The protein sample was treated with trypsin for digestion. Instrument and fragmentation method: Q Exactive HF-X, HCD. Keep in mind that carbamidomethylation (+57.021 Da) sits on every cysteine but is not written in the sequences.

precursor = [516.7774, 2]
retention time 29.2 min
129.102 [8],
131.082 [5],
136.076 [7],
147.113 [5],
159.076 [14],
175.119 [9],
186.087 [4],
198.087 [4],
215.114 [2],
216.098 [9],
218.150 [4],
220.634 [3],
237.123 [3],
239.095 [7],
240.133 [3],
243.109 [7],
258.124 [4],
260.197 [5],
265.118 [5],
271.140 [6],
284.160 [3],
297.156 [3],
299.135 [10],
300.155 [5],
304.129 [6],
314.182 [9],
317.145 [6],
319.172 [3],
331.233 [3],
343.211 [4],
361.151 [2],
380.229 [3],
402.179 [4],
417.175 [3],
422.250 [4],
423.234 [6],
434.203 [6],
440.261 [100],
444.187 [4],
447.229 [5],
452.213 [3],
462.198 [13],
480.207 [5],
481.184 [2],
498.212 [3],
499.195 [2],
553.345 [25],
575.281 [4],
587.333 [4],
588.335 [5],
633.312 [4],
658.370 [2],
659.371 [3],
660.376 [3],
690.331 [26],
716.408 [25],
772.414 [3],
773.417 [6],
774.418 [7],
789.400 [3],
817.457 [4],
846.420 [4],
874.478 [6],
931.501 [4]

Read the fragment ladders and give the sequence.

Precursor: m/z 516.7774; charge: 2+; neutral mass: 1031.540 Da.

Series: y; read from: C-terminus; start: water plus a proton (19.018):
y1 175.119: +156.101 = R
y3 343.211: +168.092 = a gap that may be A + P (this step gives no order)
y4 440.261: +97.050 = P
y5 553.345: +113.084 = L/I
y6 716.408: +163.063 = Y
y7 817.457: +101.049 = T
y8 874.478: +57.021 = G
y9 931.501: +57.023 = G
Mass difference, last y ion to MH+: 101.05 = T

b series read N-terminus first; origin at a proton (1.007):
b2 159.076: +158.069 = a gap that may be A + S, or G + T (this step gives no order)
b3 216.098: +57.022 = G
b4 317.145: +101.047 = T
b5 480.207: +163.062 = Y

Reading, N- to C-terminus: TGGTYLP(168.092 Da)R (unresolved stretches are given as masses). Any L could be I.

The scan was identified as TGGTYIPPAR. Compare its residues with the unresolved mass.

168.092: PA, 168.090 by calculation
Whole peptide: calculated 1031.540 Da, measured 1031.540.

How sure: secure, 99%
Ions assigned:
131.082,a2+
136.076,immonium Y
159.076,b2+
175.119,y1+
198.087,b3-H2O+
216.098,b3+
237.123,int TY-CO
265.118,int TY
299.135,b4-H2O+
317.145,b4+
343.211,y3+
422.250,y4-H2O+
423.234,y4-NH3+
440.261,y4+
452.213,a5+
462.198,b5-H2O+
480.207,b5+
553.345,y5+
575.281,b6-H2O+
716.408,y6+
817.457,y7+
874.478,y8+
931.501,y9+